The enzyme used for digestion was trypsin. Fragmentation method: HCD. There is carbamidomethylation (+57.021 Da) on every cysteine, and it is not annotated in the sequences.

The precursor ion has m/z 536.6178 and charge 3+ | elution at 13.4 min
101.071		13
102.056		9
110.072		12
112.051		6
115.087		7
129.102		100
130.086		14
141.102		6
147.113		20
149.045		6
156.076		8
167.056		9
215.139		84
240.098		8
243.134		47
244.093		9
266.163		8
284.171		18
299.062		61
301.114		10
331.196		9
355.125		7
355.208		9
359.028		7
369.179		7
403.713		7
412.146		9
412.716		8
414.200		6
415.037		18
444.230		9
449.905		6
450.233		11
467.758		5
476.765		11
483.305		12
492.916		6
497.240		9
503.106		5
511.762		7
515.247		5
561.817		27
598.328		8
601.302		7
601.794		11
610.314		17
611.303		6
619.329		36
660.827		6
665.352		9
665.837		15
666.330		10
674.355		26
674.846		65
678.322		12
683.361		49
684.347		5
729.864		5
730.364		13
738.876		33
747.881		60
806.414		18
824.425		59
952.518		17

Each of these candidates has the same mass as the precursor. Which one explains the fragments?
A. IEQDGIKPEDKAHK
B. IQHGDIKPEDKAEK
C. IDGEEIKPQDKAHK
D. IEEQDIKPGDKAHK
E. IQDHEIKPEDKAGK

IEQDGIKPEDKAHK, labeled A. The number of matched b and y ions is 14 for A, 2 for B, 6 for C, 8 for D and 2 for E.

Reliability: confident, 99%
Peak annotations: {"y1-H2O": 129.102, "a2": 215.139, "y12-NH3++": 674.846, "y13++": 747.881, "y7": 824.425, "y12++": 683.361, "b2": 243.134, "y11++": 619.329, "y13-H2O++": 738.876, "y10++": 561.817, "y12-H2O++": 674.355, "y1": 147.113, "y7-H2O": 806.414, "y2": 284.171, "y8": 952.518, "y1-NH3": 130.086, "imm. Q": 101.071, "imm. H": 110.072, "internal PEDKAH": 678.322, "y4": 483.305, "y8++": 476.765, "internal QDG": 301.114, "imm. E": 102.056, "y3": 355.208, "internal QD": 244.093, "y7++": 412.716, "y2-H2O": 266.163, "y5": 598.328, "y7-H2O++": 403.713, "internal QDGI": 414.200, "y8-H2O++": 467.758}